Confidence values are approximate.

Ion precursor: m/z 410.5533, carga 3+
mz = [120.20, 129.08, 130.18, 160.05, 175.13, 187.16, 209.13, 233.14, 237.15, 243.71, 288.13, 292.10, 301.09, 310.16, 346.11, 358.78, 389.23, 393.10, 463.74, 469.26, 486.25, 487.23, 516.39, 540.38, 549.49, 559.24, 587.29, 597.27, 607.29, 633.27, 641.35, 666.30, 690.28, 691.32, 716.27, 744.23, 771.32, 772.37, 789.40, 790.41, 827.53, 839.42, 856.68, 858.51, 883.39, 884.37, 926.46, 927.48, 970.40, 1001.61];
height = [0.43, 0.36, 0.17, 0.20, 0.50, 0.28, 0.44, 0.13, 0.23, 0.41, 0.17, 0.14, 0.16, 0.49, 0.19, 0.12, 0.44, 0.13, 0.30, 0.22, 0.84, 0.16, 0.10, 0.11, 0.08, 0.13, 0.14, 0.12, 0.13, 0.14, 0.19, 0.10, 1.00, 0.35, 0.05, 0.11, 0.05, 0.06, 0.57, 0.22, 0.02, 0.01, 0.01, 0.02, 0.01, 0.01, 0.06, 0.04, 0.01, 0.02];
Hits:
1. MTAHVGFPTLR (firm, 99%)
Molecular formula: C55H88N16O14S; Precursor mass error: -0.5 ppm; Bond coverage: 9 of 10; Order not shown by the fragments: M1-T2
Ion assignments: y1+ +R at 175.13; y2+ +L at 288.13; y3+ +T at 389.23; y4+ +P at 486.25; y4++ at 243.71; y5+ +F at 633.27; y6+ +G at 690.28; y6++ at 346.11; y7+ +V at 789.40; y8+ +H at 926.46; y8++ at 463.74; b2+ +MT at 233.14; b6+ at 597.27; b7+ +F at 744.23; y4-NH3+ at 469.26; y7-H2O+ at 771.32; y7-NH3+ at 772.37; a7+ at 716.27; immonium F at 120.20; y4+ isotope at 487.23; y6+ isotope at 691.32; y7+ isotope at 790.41; y8+ isotope at 927.48

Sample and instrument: Enzyme used for proteolysis: trypsin. Acquisition: HCD on Orbitrap Fusion. The fragment scans are low resolution (about ±0.5 m/z).